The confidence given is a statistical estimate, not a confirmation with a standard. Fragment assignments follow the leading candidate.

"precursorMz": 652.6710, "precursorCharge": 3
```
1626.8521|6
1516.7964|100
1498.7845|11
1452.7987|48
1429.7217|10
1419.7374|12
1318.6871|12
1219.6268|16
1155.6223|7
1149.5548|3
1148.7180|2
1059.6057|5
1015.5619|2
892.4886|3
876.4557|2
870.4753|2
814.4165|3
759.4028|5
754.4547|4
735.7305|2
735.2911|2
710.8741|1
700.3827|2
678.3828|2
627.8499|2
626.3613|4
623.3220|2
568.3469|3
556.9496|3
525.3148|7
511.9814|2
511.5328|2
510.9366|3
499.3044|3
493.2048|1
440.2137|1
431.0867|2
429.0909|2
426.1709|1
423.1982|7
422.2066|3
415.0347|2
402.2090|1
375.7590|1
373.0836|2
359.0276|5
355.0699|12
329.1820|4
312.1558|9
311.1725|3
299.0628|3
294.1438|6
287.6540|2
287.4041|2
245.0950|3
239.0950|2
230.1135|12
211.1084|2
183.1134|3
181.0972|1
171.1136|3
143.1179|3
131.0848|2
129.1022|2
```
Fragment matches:
525.31 → y(5)
626.36 → y(6)
754.45 → y(7)
1015.56 → y(9)
1219.63 → y(11)
1318.69 → y(12)
1419.74 → y(13)
1516.80 → y(14)
211.11 → b(2)
312.16 → b(3)
440.21 → b(4)
1155.62 → y(11)-CH4SO
1452.80 → y(14)-CH4SO
1498.78 → y(14)-H2O
1626.85 → y(15)-H2O
814.42 → y(15)-NH3++
294.14 → b(3)-H2O
422.21 → b(4)-H2O
183.11 → a(2)
230.11 → internal TQ
311.17 → internal VTQ-H2O
329.18 → internal VTQ
Possible peptides:
* [-17.0265]-QVTQPTVGM[+15.9949]NFKTPRGPV, probability 0.99
Formula: C86H138N24O26S
Error: -1.2 ppm
Explained intensity: 69%
Bond coverage: 10 of 17
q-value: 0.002
Taxon: Homo sapiens
Residues the ladder does not order: Q1-V2, G8-M9, N10-F11, P14-V18

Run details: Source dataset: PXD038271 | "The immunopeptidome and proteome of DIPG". The sample material stems from Homo sapiens. Sample conditions: strain: SU-DIPG43; material: cultured cells; health: diffuse intrinsic pontine glioma; medium: tumor stem medium; extract: HLA-A2 peptide pull-down (BB7.2); method: Q Exactive Plus, nanoLC-MS/MS DDA. Keep in mind that nobody digested this sample with a protease before measuring it.